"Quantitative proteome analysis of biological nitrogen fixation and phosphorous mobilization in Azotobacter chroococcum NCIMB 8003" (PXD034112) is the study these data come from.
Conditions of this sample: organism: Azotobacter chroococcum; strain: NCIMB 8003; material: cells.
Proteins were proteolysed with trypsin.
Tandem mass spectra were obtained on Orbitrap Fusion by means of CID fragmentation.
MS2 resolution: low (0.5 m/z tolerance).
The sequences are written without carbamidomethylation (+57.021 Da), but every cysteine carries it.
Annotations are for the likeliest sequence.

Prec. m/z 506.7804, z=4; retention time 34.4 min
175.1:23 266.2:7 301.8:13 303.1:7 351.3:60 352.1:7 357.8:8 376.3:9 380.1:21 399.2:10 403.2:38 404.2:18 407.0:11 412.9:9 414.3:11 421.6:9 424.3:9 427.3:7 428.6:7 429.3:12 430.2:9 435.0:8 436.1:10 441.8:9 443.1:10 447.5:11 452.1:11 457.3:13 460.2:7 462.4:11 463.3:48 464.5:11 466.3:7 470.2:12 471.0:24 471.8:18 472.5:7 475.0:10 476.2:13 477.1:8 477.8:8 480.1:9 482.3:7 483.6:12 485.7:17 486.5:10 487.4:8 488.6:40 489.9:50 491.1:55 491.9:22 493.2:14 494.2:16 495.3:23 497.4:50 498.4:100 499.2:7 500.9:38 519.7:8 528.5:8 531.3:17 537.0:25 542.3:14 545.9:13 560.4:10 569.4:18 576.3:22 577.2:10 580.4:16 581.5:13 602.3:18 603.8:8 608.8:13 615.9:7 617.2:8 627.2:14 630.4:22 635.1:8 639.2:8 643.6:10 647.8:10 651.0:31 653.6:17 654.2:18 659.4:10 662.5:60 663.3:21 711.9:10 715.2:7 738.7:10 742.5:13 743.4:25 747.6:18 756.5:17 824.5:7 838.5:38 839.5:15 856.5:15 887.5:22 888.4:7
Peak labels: 175.1 y_1 +R, 403.2 y_3 +VE, 531.3 y_4 +K, 266.2 y_4^2+, 602.3 y_5 +A, 351.3 y_6^2+ +V, 500.9 y_9^2+ +PSD, 569.4 y_10^2+ +H, 635.1 y_11^2+ +M, 756.5 b_7, 887.5 b_8 +M, 662.5 b_12^2+, 711.9 b_13^2+ +V, 747.6 b_14^2+ +A, 427.3 a_4, 888.4 b_8 iso1
Sequence: QLRGTSLMHPSDVAKVER
Confidence: high
Alternative assignments: nothing close
Modified residues: none; Molecular formula: C85H146N28O27S; Precursor mass error: +14.4 ppm; Matched intensity: 22%; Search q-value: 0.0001; Observed mass: 2023.092 Da